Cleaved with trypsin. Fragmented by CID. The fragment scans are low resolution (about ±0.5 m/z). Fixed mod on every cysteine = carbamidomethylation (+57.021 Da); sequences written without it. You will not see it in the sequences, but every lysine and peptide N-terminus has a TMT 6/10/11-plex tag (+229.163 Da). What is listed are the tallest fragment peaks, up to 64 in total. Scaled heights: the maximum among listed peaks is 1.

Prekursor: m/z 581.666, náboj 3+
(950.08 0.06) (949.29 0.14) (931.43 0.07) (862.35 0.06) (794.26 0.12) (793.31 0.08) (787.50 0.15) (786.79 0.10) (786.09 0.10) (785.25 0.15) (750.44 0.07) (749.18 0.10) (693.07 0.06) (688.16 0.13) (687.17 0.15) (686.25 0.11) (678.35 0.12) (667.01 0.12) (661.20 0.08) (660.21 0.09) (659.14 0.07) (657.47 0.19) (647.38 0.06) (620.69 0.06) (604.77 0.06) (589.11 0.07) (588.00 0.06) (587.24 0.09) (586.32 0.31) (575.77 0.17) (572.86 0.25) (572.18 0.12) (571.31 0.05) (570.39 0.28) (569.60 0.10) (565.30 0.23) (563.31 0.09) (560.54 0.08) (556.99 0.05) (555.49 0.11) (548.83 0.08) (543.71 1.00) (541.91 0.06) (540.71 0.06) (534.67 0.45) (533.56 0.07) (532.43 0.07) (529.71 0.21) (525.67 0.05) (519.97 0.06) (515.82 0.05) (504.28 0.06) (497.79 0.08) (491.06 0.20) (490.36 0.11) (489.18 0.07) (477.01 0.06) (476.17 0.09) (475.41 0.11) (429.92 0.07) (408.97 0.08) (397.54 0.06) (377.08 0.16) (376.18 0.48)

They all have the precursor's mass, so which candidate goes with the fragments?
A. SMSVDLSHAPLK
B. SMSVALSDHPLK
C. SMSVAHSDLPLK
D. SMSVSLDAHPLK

(A)
The number of matched b and y ions is 13 for A, 6 for B, 6 for C and 8 for D.

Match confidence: very strong
Matched peaks: y1+ at 376.18, y3+ at 586.32, y4+ at 657.47, y5+ at 794.26, y7++ at 497.79, y8++ at 555.49, y9++ at 604.77, b5+ at 749.18, b6+ at 862.35, b7+ at 949.29, b7++ at 475.41, b8++ at 543.71, b7-H2O+ at 931.43, b8-H2O++ at 534.67, b9-H2O++ at 570.39, parent-H2O+++ at 575.77, y1+ isotope at 377.08, y3+ isotope at 587.24